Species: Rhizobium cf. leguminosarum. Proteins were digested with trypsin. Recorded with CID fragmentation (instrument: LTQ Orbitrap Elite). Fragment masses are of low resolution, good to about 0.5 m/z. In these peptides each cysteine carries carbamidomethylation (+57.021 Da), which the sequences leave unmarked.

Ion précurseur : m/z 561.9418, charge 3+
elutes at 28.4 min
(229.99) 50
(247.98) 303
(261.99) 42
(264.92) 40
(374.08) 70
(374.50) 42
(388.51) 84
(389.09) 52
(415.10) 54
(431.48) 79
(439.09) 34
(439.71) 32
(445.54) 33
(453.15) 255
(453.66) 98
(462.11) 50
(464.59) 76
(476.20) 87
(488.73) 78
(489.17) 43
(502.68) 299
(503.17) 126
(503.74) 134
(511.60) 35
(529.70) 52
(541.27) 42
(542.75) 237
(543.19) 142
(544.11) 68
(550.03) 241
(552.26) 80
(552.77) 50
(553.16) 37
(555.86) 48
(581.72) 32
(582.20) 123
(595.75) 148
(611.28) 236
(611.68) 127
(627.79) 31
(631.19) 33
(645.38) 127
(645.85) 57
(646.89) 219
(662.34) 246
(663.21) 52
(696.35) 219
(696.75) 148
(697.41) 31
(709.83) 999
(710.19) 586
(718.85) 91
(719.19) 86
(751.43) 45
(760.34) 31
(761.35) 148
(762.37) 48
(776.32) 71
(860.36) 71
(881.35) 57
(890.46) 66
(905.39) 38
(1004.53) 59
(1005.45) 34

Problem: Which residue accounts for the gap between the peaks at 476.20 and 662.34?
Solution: Peak-to-peak difference 186.14; matches tryptophan (W), residue mass 186.08.

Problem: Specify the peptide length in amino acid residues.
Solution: Its length is 14 residues.

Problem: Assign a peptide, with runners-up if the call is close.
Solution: EYVAHGHEVWVETK (confident, 99%)

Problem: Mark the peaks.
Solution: 247.98 y2; 374.08 b3-H2O; 453.15 b8-H2O++; 462.11 b8++; 476.20 y4; 502.68 b9-H2O++; 542.75 y9++; 582.20 b5-H2O; 595.75 b10-H2O++; 611.28 y10++; 645.38 b11-H2O++ or y5-NH3; 646.89 y11++; 662.34 y5; 663.21 y5 M+1; 696.35 y12++; 709.83 b12-H2O++; 718.85 b12++; 761.35 y6; 762.37 y6 M+1; 776.32 b7-H2O; 890.46 y7

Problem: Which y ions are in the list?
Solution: y2, y4, y5, y6, y7, y9, y10, y11 and y12.